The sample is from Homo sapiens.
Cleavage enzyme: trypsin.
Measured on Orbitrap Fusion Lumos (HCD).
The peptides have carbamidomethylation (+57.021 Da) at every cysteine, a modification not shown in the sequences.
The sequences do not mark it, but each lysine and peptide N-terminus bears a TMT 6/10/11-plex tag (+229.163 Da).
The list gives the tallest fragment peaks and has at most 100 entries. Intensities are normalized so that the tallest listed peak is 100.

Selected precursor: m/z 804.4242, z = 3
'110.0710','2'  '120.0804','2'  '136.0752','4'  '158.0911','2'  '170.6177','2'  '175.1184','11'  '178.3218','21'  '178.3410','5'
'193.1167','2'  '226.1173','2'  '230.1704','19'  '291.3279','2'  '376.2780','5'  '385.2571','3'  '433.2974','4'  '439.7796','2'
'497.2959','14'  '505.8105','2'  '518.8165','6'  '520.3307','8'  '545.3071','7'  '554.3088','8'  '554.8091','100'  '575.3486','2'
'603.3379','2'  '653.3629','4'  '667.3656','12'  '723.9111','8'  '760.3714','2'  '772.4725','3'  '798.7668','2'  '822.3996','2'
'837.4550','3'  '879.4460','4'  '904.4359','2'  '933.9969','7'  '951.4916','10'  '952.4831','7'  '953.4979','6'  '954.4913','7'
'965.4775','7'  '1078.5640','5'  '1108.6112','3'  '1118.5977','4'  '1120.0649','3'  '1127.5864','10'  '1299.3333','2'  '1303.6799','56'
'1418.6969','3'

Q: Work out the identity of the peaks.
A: 120.0804 = imm(F), 136.0752 = imm(Y), 158.0911 = y1-NH3, 175.1184 = y1, 230.1704 = tag ion, 439.7796 = b4²⁺, 497.2959 = b5²⁺, 545.3071 = y4, 554.8091 = b6²⁺, 603.3379 = b7²⁺, 667.3656 = b8²⁺, 723.9111 = b9²⁺, 798.7668 = parent-NH3³⁺, 933.9969 = b12²⁺, 965.4775 = y7, 1078.5640 = y8, 1108.6112 = b6, 1303.6799 = y10, 1418.6969 = y11

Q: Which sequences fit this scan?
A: GSFKDDPQLYQEIQER
Posterior probability: 0.99

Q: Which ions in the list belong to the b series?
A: b4, b5, b6, b7, b8, b9 and b12.

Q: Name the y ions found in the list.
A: y1, y4, y7, y8, y10 and y11.

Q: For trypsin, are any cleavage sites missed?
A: Missed cleavages: 1; C-terminal to K4.